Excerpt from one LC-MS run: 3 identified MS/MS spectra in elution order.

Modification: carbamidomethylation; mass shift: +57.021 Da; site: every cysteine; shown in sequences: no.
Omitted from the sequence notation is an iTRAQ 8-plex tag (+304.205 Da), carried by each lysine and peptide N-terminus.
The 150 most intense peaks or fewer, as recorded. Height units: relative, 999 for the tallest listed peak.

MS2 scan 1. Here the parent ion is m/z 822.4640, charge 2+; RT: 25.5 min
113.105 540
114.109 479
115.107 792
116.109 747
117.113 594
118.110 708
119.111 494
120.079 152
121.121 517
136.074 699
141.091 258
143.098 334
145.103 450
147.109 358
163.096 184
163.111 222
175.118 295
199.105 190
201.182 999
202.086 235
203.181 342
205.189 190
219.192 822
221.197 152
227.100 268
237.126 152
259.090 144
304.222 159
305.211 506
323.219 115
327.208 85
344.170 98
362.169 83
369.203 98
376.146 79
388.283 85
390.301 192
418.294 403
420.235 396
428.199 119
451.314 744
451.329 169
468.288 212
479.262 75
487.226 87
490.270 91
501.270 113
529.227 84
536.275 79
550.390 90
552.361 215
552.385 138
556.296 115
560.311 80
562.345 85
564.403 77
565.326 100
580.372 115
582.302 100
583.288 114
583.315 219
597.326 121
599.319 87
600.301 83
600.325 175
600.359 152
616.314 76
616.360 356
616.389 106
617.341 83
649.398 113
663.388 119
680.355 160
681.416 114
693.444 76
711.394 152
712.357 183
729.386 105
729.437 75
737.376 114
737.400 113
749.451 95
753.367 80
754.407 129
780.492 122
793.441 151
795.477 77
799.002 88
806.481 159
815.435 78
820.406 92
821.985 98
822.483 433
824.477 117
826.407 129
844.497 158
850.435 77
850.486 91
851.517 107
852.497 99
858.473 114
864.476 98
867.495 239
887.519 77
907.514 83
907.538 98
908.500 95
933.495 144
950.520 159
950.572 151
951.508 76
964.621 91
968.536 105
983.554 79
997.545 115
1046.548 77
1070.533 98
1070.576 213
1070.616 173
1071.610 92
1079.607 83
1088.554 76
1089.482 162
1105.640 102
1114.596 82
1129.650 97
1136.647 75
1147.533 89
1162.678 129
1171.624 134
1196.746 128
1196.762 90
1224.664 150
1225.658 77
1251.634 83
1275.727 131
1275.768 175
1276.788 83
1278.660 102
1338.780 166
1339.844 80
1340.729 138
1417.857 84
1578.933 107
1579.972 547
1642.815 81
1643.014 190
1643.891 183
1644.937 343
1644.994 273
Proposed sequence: IM(+15.99)DIASLEK (confidence 90%)
Interpreted peaks: reporter ion at 113.105; reporter ion at 114.109; reporter ion at 115.107; reporter ion at 116.109; reporter ion at 117.113; reporter ion at 118.110; reporter ion at 119.111; reporter ion at 121.121; cleaved tag at 305.211; a1 at 390.301; b1 at 418.294; y1 at 451.314; y2-H2O at 562.345; b2 at 565.326; y2 at 580.372; b3-CH4SO at 616.360; b3 at 680.355; y3 at 693.444; b4-CH4SO at 729.437; y4 at 780.492; b4 at 793.441; y5 at 851.517; b5 at 864.476; b6-H2O at 933.495; b6 at 951.508; y7 at 1079.607

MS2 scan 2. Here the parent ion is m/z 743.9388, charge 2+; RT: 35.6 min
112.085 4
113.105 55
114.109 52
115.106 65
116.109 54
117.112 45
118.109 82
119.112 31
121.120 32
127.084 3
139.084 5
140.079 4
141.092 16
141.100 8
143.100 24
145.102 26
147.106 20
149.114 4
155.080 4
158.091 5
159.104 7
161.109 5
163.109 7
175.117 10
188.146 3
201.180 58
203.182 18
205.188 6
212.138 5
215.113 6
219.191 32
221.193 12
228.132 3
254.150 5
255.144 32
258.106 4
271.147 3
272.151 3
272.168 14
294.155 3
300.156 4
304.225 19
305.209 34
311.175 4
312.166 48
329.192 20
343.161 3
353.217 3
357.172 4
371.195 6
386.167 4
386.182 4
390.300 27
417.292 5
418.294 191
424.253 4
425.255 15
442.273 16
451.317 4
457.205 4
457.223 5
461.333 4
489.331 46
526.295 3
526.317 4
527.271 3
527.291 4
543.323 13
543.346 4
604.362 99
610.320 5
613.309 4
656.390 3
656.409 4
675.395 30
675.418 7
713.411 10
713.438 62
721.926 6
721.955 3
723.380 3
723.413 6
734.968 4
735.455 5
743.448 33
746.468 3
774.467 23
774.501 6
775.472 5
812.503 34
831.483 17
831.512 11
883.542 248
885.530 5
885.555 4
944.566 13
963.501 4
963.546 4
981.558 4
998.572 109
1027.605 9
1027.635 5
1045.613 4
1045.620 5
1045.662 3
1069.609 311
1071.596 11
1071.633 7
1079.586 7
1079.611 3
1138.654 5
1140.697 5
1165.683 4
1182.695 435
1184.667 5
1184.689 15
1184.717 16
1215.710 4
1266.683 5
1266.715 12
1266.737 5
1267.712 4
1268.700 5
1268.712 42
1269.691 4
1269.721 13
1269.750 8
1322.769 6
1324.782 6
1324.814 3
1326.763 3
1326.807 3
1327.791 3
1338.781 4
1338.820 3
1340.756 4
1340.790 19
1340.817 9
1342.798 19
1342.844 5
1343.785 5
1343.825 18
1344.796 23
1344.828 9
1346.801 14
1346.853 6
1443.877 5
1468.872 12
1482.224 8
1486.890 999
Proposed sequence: LADAVGLTLGPR (confidence 99%)
Interpreted peaks: immonium R-NH3 at 112.085; reporter ion at 113.105; reporter ion at 114.109; reporter ion at 115.106; reporter ion at 116.109; reporter ion at 117.112; reporter ion at 118.109; reporter ion at 119.112; reporter ion at 121.120; int(GP) at 155.080; y1-NH3 at 158.091; y1 at 175.117; int(AVG) at 228.132; y2-NH3 at 255.144; int(ADA) at 258.106; y2 at 272.168; cleaved tag at 305.209; y3-NH3 at 312.166; y3 at 329.192; int(DAVG) at 343.161; a1 at 390.300; b1 at 418.294; y4-NH3 at 425.255; y4 at 442.273; a2 at 461.333; b2 at 489.331; y5-NH3 at 526.295; y5 at 543.323; b3 at 604.362; y6 at 656.409; b4 at 675.395; y7 at 713.438; a5 at 746.468; b5 at 774.467; b5 isotope at 775.472; y8 at 812.503; b6 at 831.483; y9 at 883.542; b7 at 944.566; y10 at 998.572; b8-H2O at 1027.605; b8 at 1045.613; y11 at 1069.609; b9-H2O at 1140.697; b10 at 1215.710; precursor at 1486.890

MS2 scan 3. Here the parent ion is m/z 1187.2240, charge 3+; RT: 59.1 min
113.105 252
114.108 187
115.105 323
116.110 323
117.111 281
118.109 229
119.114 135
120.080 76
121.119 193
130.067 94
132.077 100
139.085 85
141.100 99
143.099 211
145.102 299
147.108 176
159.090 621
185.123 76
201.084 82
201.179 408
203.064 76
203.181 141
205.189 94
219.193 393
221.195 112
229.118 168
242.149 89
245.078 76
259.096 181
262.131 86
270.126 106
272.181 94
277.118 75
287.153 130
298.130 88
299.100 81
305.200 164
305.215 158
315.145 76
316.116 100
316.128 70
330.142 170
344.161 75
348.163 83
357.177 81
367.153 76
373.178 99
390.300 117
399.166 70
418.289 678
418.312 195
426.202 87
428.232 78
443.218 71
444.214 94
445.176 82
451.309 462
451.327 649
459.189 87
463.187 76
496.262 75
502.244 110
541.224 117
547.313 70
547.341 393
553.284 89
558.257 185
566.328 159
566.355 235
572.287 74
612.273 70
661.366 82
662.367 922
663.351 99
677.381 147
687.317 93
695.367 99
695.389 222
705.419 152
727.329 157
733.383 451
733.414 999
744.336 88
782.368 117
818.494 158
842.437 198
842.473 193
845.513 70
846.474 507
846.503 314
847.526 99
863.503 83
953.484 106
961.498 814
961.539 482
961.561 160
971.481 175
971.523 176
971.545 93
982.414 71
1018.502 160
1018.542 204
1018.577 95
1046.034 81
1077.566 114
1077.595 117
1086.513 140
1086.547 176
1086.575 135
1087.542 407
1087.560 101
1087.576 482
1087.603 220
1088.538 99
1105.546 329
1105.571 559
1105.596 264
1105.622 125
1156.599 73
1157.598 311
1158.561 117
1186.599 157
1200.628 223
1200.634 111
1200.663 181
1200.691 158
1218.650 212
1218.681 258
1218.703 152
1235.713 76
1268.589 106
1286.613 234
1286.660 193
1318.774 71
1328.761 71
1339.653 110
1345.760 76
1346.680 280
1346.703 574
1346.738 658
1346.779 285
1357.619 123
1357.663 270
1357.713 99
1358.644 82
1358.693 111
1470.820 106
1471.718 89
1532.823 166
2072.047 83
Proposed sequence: IEDAIDGSIQWLDSNQLAEADEFEDK (confidence 99%)
Interpreted peaks: reporter ion at 113.105; reporter ion at 114.108; reporter ion at 115.105; reporter ion at 116.110; reporter ion at 117.111; reporter ion at 118.109; reporter ion at 119.114; reporter ion at 121.119; immonium W at 159.090; int(ID) at 229.118; int(IQ) at 242.149; int(ED) at 245.078; int(EF) at 277.118; int(QW-CO) at 287.153; cleaved tag at 305.215; int(QW) at 315.145; int(EDA) at 316.116; int(SNQ) at 330.142; int(AIDG) at 357.177; a1 at 390.300; b1 at 418.289; int(IQW) at 428.232; y1 at 451.327; int(ADEF) at 463.187; b2 at 547.341; y2 at 566.355; b3 at 662.367; y3-H2O at 677.381; y3 at 695.389; b4 at 733.414; a5 at 818.494; y4 at 842.473; b5 at 846.474; y5-H2O at 953.484; b6 at 961.498; y5 at 971.481; b7 at 1018.542; y6 at 1086.513; b8-H2O at 1087.542; b8 at 1105.571; b9-H2O at 1200.634; b9 at 1218.650; y8-H2O at 1268.589; y8 at 1286.613; y9-H2O at 1339.653; b10 at 1346.703; y21++ at 1357.619; y9 at 1357.663; b11 at 1532.823; b16-H2O at 2072.047

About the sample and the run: Sampled organism(s): Arachis hypogaea. The peptides come from proteins digested with trypsin. Source instrument: TripleTOF 5600.